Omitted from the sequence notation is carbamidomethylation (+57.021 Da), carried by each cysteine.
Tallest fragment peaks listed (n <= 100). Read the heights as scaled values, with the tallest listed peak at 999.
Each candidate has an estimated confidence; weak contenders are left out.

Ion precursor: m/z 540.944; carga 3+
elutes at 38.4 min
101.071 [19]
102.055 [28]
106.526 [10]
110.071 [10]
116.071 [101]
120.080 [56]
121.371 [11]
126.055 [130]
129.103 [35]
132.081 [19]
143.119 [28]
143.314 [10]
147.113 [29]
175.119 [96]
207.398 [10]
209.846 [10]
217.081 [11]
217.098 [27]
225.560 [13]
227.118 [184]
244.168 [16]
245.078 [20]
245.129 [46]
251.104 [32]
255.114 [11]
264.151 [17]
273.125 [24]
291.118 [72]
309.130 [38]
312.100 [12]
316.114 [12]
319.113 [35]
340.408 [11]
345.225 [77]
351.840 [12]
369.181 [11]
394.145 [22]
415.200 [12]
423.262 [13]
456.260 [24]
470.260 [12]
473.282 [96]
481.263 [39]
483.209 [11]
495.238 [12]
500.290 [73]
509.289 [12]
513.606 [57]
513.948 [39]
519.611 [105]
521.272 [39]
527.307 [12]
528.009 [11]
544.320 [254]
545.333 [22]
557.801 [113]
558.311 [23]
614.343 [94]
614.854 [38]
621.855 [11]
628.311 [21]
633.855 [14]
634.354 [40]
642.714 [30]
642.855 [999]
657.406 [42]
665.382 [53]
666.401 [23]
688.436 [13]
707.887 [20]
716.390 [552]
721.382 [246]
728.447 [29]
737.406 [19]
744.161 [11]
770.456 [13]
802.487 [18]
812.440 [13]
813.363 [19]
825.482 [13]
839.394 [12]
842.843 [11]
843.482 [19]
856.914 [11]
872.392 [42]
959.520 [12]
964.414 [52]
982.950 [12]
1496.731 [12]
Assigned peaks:
mz,ion
175.119,y1
345.225,y3
473.282,y4
544.320,y5
657.406,y6
728.447,y7
500.290,y9++
557.801,y10++
614.343,y11++
642.855,y12++
716.390,y13++
394.145,b3
964.414,b8
456.260,y4-NH3
264.151,y5-NH3++
633.855,y12-H2O++
273.125,b2-CH4SO
319.113,b2-H2O
309.130,a2
519.611,precursor-CH4SO+++
101.071,imm Q
120.080,imm F
Suggested sequence: (ac)-M(ox)FGIDRDAIAQAVR
Assignment confidence: 99%
Modifications: acetylation on the N-terminus and oxidation on M1; Matched intensity: 59%; From protein: Transketolase (TKT, P29401); Position in protein: 604-617; Precursor neutral mass: 1619.810 Da; Order not fixed by the main ion series: R6-D7, A12-V13

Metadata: The sample analysed here came from Homo sapiens. The digestion used trypsin. The spectra were recorded with HCD fragmentation.